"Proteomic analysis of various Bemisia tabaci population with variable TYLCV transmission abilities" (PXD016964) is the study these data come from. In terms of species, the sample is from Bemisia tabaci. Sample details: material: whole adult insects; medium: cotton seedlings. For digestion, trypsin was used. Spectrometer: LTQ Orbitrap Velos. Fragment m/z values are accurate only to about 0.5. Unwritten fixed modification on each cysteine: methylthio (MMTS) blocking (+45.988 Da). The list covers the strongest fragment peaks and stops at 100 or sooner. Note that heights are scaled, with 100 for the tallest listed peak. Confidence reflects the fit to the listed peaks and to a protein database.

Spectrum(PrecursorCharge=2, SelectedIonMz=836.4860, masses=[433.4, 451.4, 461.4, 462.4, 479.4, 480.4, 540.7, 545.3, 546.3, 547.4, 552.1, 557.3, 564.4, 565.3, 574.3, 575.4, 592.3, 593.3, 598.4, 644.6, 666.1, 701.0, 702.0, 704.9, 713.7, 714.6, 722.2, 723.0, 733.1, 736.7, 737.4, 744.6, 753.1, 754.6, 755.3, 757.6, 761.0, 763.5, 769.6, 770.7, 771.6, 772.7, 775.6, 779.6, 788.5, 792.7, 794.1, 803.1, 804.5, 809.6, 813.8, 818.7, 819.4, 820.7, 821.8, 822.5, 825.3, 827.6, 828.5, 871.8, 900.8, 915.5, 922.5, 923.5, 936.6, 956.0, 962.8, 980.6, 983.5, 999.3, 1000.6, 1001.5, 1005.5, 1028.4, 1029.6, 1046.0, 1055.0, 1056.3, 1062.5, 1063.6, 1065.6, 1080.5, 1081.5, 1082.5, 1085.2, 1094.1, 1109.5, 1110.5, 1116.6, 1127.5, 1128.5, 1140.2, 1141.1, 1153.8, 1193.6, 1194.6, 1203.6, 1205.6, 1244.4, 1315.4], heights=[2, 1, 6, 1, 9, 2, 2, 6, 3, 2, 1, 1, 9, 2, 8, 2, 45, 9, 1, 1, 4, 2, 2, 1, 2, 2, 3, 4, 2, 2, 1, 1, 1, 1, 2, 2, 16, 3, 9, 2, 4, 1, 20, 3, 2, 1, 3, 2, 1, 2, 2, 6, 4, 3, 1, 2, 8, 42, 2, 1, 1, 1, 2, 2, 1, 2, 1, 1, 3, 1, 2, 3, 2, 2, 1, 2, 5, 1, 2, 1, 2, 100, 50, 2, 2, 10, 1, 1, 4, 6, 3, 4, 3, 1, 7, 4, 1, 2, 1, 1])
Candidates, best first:
- EVLHLPPEIVPSTLK | almost certain, 99%
Modified residues: none | Theoretical neutral mass: 1670.9607 Da | Bond coverage: 4 of 14 | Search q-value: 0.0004 | Source protein: Plectin/eS10 N-terminal domain-containing protein (BEMITA_LOCUS1296, A0A9N9ZXQ0) | Protein positions: 102-116 | Organism: Bemisia tabaci
Peaks accounted for:
b4	479.4
b4 iso1	480.4
y5	545.3
a5 or b10 2+	564.4
b5-H2O	574.3
b5-H2O iso1	575.4
b5	592.3
b5 iso1	593.3
parent-H2O 2+	827.6
y9	983.5
y10	1080.5
y10 iso1	1081.5
b10	1127.5
b10 iso1	1128.5
y11	1193.6
y11 iso1	1194.6